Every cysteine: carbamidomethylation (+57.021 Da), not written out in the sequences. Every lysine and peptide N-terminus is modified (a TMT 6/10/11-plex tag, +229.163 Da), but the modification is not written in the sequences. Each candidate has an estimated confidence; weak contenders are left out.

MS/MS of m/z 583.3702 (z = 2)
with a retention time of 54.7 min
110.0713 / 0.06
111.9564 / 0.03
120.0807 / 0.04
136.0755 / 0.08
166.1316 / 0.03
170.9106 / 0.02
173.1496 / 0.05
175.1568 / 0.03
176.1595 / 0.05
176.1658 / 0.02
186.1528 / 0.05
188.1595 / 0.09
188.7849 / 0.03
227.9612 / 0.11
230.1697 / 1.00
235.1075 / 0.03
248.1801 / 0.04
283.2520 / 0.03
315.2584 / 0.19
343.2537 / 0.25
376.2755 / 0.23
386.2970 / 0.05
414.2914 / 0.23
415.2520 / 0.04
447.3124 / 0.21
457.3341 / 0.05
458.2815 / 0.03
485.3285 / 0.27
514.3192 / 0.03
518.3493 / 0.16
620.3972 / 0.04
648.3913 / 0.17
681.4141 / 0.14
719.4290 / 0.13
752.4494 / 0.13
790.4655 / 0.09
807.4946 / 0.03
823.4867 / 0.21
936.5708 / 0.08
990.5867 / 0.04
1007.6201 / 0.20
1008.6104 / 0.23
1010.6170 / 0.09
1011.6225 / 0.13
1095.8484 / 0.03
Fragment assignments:
m/z 376.2755: y1 +K
m/z 447.3124: y2 +A
m/z 518.3493: y3 +A
m/z 681.4141: y4 +Y
m/z 752.4494: y5 +A
m/z 823.4867: y6 +A
m/z 343.2537: b1 +L
m/z 414.2914: b2 +A
m/z 485.3285: b3 +A
m/z 648.3913: b4 +Y
m/z 719.4290: b5 +A
m/z 790.4655: b6 +A
m/z 315.2584: a1
m/z 386.2970: a2
m/z 457.3341: a3
m/z 620.3972: a4
m/z 235.1075: int(AY)
m/z 136.0755: imm(Y)
m/z 230.1697: whole tag
Ranked matches:
* LAAYAAK: 99%
Mods: only the fixed ones
Chemical formula: C49[13C]8H94N10[15N]2O13
Precursor error: -1.2 ppm
Explained intensity: 69%
Protein match: Probable elongation factor 1-delta (eEF1delta, Q9VL18)
Protein positions: 154-160
Species: Drosophila melanogaster
Measured neutral mass: 1164.726 Da

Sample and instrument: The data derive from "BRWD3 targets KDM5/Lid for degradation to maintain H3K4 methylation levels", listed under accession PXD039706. The sample was prepared from Drosophila melanogaster. Experimental condition: material: embryos; time: 18-24 h after egg laying; extract: anti-HA immunoprecipitation; mixed conditions: BRWD3-HA IP and Oregon-R control IP, 3 replicates each. The proteins were cleaved with trypsin. MS/MS on Orbitrap Fusion, fragmentation by HCD.